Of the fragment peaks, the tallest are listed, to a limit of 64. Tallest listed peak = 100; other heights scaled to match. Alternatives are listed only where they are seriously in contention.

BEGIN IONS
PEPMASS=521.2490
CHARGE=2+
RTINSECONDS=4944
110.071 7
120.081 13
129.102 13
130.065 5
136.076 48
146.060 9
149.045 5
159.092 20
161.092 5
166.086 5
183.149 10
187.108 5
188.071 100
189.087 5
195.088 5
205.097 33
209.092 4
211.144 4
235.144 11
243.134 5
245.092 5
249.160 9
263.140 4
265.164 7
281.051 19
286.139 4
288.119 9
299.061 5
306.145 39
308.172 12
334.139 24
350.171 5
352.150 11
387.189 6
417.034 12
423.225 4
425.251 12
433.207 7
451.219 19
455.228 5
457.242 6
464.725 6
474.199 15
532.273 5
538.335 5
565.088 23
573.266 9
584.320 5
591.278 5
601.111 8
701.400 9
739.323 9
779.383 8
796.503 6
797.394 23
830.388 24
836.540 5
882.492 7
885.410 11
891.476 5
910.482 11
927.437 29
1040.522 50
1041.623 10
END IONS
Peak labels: y1 = 205.097, y2 = 306.145, y5 = 591.278, b2 = 189.087, b3 = 352.150, b4 = 451.219, y4-H2O = 474.199, y5-H2O = 573.266, b3-H2O = 334.139, b4-H2O = 433.207, b5-H2O = 532.273, a2 = 161.092, a4 = 423.225, internal VGE = 286.139, internal GET = 288.119, internal SYV = 350.171, internal VGET = 387.189, imm. Y = 136.076, imm. W = 159.092
Possible sequences:
  TSYVVGETW	secure, 99%
Monoisotopic mass: 1040.4815 Da
Precursor mass error: +1.9 ppm
Intensity explained: 33%
Bond coverage: 5 of 8
Protein match: Fibronectin (FN1, P02751)
Precursor neutral mass: 1040.483 Da
Residues the ladder does not order: T1-S2, V5-E7

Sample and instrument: The biological material was derived from Homo sapiens. No digest: the peptides were measured without adding a protease. Which instrument? Orbitrap Ascend.